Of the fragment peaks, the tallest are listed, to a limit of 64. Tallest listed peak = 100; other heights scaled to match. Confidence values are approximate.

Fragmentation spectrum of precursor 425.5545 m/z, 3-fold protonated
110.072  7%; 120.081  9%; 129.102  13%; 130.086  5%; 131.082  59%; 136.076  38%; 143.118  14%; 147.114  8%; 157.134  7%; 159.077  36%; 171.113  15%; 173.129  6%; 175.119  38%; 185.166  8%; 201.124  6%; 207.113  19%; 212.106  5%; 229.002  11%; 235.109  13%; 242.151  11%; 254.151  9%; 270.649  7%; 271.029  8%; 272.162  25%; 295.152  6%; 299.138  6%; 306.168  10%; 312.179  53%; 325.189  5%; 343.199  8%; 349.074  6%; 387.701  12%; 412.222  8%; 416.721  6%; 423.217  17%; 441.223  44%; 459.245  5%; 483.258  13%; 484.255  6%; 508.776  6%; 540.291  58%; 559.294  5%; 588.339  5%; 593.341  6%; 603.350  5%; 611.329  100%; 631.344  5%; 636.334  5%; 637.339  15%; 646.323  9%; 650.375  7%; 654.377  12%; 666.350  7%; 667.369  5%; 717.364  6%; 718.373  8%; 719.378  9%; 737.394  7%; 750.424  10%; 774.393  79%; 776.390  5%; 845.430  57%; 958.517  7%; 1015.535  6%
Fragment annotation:
m/z 611.33: y5
m/z 774.39: y6
m/z 131.08: a2
m/z 540.29: y4
m/z 845.43: y7
m/z 312.18: y2
m/z 441.22: y3
m/z 136.08: Imm-Y
m/z 175.12: y1
m/z 159.08: b2
m/z 272.16: internal-TGL
m/z 207.11: internal-AY-CO
m/z 423.22: y7++
m/z 171.11: internal-GL
m/z 143.12: internal-GL-CO
m/z 483.26: b6-H2O
m/z 235.11: internal-AY
m/z 387.70: y6++
m/z 242.15: internal-GLA
m/z 306.17: y5++
m/z 254.15: internal-TGL-H2O
m/z 646.32: b7-H2O
m/z 343.20: internal-ATGL
m/z 412.22: b5-H2O
m/z 270.65: y4++
m/z 110.07: Imm-H
m/z 958.52: y8
m/z 717.36: b8-H2O
m/z 295.15: y2-NH3
m/z 1015.54: y9
m/z 299.14: b4-H2O
m/z 212.11: y3-H2O++
Likeliest peptide: SATGLAYAVEHR
Estimated probability: 0.99
PTMs: none; Calculated mass: 1273.6415 Da; Precursor error: +0.1 ppm; Explained intensity: 77%; Cleavages seen: 10 of 11; Source protein: Vacuolar protein sorting-associated protein 13 (vps-13a, Q94010); Location: 621-632; Organism: Caenorhabditis elegans; Order taken from the database: S1-A2

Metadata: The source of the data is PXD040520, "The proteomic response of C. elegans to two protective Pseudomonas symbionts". This sample is of Caenorhabditis elegans origin. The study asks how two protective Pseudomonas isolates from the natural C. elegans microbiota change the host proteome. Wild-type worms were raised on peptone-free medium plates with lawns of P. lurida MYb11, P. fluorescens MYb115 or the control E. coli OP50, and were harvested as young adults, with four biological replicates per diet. About 1,500 worms per replicate were lysed with SDS/guanidinium buffer, sonicated with glass beads, reduced, alkylated and digested by SP3. Label-free DDA HCD nanoLC-MS/MS used a 2 h gradient on a 50 cm C18 column with an Orbitrap Fusion Lumos. The sample: material: whole body; genotype: wild type; treatment: Escherichia coli OP50 (control); time: 12 h post L4 (young adult); medium: peptone-free medium plates. Proteins were subjected to digestion with trypsin. The measurements used Orbitrap Fusion Lumos as the mass spectrometer and HCD for fragmentation.